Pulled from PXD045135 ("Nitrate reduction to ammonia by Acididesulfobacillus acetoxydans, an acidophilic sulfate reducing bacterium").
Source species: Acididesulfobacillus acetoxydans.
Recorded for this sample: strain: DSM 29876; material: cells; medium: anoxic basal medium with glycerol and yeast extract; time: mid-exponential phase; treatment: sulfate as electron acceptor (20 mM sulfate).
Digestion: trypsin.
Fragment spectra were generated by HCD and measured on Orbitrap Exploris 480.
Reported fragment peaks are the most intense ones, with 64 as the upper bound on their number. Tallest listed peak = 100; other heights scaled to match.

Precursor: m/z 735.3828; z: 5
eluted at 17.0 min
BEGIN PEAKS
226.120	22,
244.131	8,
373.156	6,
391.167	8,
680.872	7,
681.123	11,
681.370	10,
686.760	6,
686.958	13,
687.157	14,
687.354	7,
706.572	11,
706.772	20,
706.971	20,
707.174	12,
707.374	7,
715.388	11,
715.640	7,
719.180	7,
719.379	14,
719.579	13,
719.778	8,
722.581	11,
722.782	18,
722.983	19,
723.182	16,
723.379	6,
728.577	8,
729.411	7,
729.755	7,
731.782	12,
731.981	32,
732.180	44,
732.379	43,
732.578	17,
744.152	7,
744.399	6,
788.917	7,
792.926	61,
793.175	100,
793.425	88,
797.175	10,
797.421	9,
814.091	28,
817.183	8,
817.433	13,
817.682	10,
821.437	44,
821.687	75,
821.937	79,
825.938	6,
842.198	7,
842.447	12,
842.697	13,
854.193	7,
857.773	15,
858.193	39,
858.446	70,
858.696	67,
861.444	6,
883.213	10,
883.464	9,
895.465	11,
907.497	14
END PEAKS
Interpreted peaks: 729.411 y21³⁺, 907.497 y27³⁺, 244.131 b3, 391.167 b4, 226.120 b3-H2O, 373.156 b4-H2O, 722.581 prec-CH4SO⁵⁺, 731.782 prec-H2O⁵⁺, 731.981 prec-NH3⁵⁺, 722.782 prec-CH4SO⁵⁺ isotope, 722.983 prec-CH4SO⁵⁺ 2nd isotope, 723.182 prec-CH4SO⁵⁺ 3rd isotope, 732.180 prec-NH3⁵⁺ isotope, 732.379 prec-NH3⁵⁺ 2nd isotope, 732.578 prec-NH3⁵⁺ 3rd isotope
What it could be:
1) GSVM(ox)NPVDHPHGGGEGRNPIGRNPVTPWGKPALGAK: 0.60